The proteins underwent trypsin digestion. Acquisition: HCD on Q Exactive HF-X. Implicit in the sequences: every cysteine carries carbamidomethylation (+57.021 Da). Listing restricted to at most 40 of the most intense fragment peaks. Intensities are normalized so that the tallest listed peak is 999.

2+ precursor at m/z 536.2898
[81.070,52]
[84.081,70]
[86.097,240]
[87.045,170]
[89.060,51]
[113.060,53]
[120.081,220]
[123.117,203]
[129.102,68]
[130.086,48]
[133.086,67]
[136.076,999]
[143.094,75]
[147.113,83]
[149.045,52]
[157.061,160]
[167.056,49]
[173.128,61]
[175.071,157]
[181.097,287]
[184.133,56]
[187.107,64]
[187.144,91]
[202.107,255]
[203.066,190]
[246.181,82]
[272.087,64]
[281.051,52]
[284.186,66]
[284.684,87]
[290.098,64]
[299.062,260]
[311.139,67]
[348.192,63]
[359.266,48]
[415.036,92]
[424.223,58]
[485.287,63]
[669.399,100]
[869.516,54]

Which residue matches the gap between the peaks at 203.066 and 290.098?
The residue matching the gap of 87.032 is serine (S), residue mass 87.032.

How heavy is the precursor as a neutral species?
Applying (m/z − 1.00728) × 2 yields 1070.565 Da.

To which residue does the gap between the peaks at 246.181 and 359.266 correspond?
The distance between the peaks is 113.085, which fits the residue mass of leucine or isoleucine (L/I), 113.084.

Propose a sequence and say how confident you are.
SDSLFYIVK - confident

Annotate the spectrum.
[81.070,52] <?>
[84.081,70] <imm. K-17>
[86.097,240] <imm. L/I>
[87.045,170] <?>
[89.060,51] <?>
[113.060,53] <?>
[120.081,220] <imm. F>
[123.117,203] <?>
[129.102,68] <y1-18>
[130.086,48] <y1-17>
[133.086,67] <?>
[136.076,999] <imm. Y>
[143.094,75] <?>
[147.113,83] <y1>
[149.045,52] <?>
[157.061,160] <?>
[167.056,49] <?>
[173.128,61] <?>
[175.071,157] <a2>
[181.097,287] <?>
[184.133,56] <?>
[187.107,64] <?>
[187.144,91] <?>
[202.107,255] <?>
[203.066,190] <b2>
[246.181,82] <y2>
[272.087,64] <b3-18>
[281.051,52] <?>
[284.186,66] <?>
[284.684,87] <?>
[290.098,64] <b3>
[299.062,260] <?>
[311.139,67] <int FY>
[348.192,63] <int SLF>
[359.266,48] <y3>
[415.036,92] <?>
[424.223,58] <int LFY>
[485.287,63] <?>
[669.399,100] <y5>
[869.516,54] <y7>

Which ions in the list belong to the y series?
y1, y2, y3, y5 and y7.

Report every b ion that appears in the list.
b2 and b3.

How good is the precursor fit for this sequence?
Calculated m/z 536.2897 implies an error of +0.2 ppm.